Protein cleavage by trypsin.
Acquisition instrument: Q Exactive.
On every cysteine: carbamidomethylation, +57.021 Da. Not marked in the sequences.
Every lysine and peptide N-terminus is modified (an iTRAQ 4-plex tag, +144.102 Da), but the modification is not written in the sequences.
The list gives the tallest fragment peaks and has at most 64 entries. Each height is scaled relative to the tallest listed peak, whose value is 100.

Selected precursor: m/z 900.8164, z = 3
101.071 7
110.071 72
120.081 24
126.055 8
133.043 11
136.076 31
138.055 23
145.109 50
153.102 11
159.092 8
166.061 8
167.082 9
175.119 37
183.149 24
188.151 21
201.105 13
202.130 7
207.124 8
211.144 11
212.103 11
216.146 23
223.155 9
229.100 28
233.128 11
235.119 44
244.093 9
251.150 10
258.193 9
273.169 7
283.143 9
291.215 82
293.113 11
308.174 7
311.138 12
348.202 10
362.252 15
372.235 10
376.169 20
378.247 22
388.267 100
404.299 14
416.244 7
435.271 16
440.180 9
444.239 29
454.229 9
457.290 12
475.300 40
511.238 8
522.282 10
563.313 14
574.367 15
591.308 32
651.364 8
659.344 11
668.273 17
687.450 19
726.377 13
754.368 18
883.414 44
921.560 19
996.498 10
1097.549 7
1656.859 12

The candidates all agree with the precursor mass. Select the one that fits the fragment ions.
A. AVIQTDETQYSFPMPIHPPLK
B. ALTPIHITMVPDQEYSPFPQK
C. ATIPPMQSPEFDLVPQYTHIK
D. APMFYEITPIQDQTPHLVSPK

D = APMFYEITPIQDQTPHLVSPK. The matched b and y ions number 3 for A, 2 for B, 3 for C and 13 for D.

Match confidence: 0.99
Ions assigned: imm(Q) = 101.071 | imm(H) = 110.071 | imm(F) = 120.081 | imm(Y) = 136.076 | whole tag = 145.109 | PI-CO internal = 183.149 | a1 = 188.151 | PM-CO internal = 201.105 | PH-CO internal = 207.124 | PI internal = 211.144 | b1 = 216.146 | HL-CO internal = 223.155 | PM internal = 229.100 | PH internal = 235.119 | QD internal = 244.093 | HL internal = 251.150 | FY-CO internal = 283.143 | y1 = 291.215 | YE internal = 293.113 | FY internal = 311.138 | PHL internal = 348.202 | PMF internal = 376.169 | y2 = 388.267 | a3 = 416.244 | FYE internal = 440.180 | b3 = 444.239 | PIQD internal = 454.229 | y3-H2O = 457.290 | y3 = 475.300 | a4 = 563.313 | y4 = 574.367 | b4 = 591.308 | PMFYE internal = 668.273 | y5 = 687.450 | a5 = 726.377 | b5 = 754.368 | b6 = 883.414 | y7 = 921.560 | b7 = 996.498 | b8 = 1097.549